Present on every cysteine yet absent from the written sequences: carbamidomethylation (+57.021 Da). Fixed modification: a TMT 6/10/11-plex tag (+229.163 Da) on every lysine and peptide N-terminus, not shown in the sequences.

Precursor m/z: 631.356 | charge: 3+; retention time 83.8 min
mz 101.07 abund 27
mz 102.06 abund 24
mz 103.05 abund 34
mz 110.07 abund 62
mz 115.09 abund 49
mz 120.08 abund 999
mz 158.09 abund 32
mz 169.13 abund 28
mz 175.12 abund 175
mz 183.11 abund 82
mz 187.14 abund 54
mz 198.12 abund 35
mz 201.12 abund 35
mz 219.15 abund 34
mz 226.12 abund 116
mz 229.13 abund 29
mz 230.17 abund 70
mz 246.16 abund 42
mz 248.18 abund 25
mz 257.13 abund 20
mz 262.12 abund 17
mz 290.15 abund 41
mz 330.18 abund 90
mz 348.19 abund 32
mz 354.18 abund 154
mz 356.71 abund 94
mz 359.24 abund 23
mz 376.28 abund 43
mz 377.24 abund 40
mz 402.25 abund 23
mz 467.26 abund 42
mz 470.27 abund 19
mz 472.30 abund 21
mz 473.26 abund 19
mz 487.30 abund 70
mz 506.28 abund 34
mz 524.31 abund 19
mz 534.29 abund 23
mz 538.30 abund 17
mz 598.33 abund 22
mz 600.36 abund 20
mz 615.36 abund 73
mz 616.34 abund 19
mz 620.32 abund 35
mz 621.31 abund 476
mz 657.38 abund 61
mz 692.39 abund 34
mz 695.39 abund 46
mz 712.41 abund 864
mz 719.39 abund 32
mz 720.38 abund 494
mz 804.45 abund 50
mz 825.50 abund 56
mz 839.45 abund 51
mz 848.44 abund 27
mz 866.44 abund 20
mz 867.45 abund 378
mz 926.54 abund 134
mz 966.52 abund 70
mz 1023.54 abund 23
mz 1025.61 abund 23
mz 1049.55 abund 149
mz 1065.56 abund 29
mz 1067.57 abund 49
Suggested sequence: FEDVFVTIPQQIAR
Confidence: very high, 99%
Modifications: only the fixed ones; Theoretical neutral mass: 1891.0406 Da; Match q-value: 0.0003; Taxon: Oreochromis niloticus
Assignments:
101.07: imm(Q)
102.06: imm(E)
120.08: imm(F)
158.09: y1-NH3
175.12: y1
183.11: VT-H2O internal
198.12: PQ-CO internal
201.12: VT internal
226.12: PQ internal
229.13: y2-NH3
230.17: intact tag
246.16: y2
257.13: QQ internal
348.19: y6-NH3++
354.18: PQQ internal
356.71: y6++
359.24: y3
377.24: b1
467.26: IPQQ internal
470.27: y4-NH3
487.30: y4
506.28: b2
538.30: PQQIA internal
598.33: y5-NH3
615.36: y5
621.31: b3
692.39: a4
695.39: y6-NH3
712.41: y6
720.38: b4
825.50: y7
839.45: a5
867.45: b5
926.54: y8
966.52: b6
1025.61: y9
1049.55: b7-H2O
1067.57: b7

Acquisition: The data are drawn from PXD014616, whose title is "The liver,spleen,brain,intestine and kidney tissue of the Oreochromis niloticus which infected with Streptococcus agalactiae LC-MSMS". The biological material was derived from Oreochromis niloticus niloticus. Sample conditions: fraction: 5. Proteolysis was carried out with trypsin. For these measurements the instrument was Q Exactive and fragmentation was done by HCD.